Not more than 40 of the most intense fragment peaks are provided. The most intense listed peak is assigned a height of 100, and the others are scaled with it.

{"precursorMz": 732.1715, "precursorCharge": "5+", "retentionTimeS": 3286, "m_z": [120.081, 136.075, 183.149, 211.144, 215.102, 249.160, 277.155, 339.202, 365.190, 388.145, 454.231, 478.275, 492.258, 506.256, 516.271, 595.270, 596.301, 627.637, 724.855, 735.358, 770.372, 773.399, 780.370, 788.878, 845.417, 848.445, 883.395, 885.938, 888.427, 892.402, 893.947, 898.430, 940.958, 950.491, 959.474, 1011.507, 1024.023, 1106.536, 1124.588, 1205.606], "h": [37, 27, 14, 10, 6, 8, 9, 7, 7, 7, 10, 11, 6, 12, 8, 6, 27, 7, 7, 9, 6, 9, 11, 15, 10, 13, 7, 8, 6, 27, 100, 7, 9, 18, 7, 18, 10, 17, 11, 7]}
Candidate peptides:
- INHLPC(cam)IYLVDSGGAFLPLQDQVFADKEHFGR, high, 99%
Chemical formula: C167H250N44O47S
Calculated mass: 3655.8246 Da
Mass error: -0.9 ppm
Intensity explained: 85%
Bond coverage: 19 of 31
Protein match: Propionyl CoA carboxylase beta subunit (lpg1827, Q5ZUH1)
Location: 134-165
Precursor neutral mass: 3655.821 Da
Residues the ladder does not order: I1-H3, P5-C6, V10-G14, D21-Q22, K27-E28, H29-R32
Peak annotations: imm F = 120.081; imm Y = 136.075; int(LP-CO) = 183.149; int(LP) = 211.144; int(VD) = 215.102; int(IY-CO) = 249.160; int(IY) = 277.155; int(PLQ) = 339.202; b3+ = 365.190; int(PLQD) = 454.231; b4+ = 478.275; b8++ = 506.256; y4+ = 516.271; y15+++ = 596.301; y12++ = 724.855; b6+ = 735.358; b14++ = 770.372; y6+ = 773.399; y13-NH3++ = 780.370; y13++ = 788.878; y14++ = 845.417; b7+ = 848.445; y7+ = 888.427; y15++ = 893.947; y16++ = 950.491; y8+ = 959.474; b8+ = 1011.507; y17++ = 1024.023; y9+ = 1106.536; b9+ = 1124.588; y10+ = 1205.606

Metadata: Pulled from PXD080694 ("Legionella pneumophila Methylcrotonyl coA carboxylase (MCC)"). The study covers Legionella pneumophila subsp. pneumophila and Legionella pneumophila subsp. pneumophila str. Philadelphia 1. Experimental condition: strain: Philadelphia 1 (ATCC 33152); extract: StrepXT affinity purification, SDS-PAGE gel band. Protease used: trypsin. The experiment used Orbitrap Exploris 240 as its mass spectrometer.